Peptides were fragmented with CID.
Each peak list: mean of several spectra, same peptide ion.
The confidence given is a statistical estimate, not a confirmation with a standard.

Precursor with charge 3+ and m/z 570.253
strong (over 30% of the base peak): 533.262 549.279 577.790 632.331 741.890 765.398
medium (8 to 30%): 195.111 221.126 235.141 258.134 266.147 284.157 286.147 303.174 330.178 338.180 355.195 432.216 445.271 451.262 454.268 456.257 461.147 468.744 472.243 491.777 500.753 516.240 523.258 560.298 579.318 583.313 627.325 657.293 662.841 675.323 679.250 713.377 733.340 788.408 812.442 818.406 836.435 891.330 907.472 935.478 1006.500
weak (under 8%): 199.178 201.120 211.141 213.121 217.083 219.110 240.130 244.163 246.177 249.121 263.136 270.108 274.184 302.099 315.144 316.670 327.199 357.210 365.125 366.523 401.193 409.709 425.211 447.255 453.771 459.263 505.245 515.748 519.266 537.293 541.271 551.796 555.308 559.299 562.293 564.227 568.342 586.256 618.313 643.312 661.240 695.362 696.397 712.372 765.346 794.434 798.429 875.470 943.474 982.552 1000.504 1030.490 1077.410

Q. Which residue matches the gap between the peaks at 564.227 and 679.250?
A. The peaks are 115.023 apart, matching aspartate (D) with residue mass 115.027.

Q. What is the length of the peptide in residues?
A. Residues: 14.

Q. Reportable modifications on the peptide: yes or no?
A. No, none to report.

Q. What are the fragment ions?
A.
b2 219.110
y4-18^2+ 258.134
y2-17 286.147
y2 303.174
y5^2+ 316.670
y6-17^2+ 401.193
y6^2+ 409.709
y3 432.216
TDED internal 461.147
y8^2+ 515.748
y4-17 516.240
y4 533.262
b5 564.227
y5 632.331
b6-18 661.240
b6 679.250
y6 818.406
b8 891.330
y8 1030.490
b9 1077.410

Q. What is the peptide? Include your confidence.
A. FATDEDPDWVTEQR
Confidence in the match: 99%
Not ruled out: n/a

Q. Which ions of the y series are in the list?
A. y2, y3, y4, y5, y6 and y8.

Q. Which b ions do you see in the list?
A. b2, b5, b6, b8 and b9.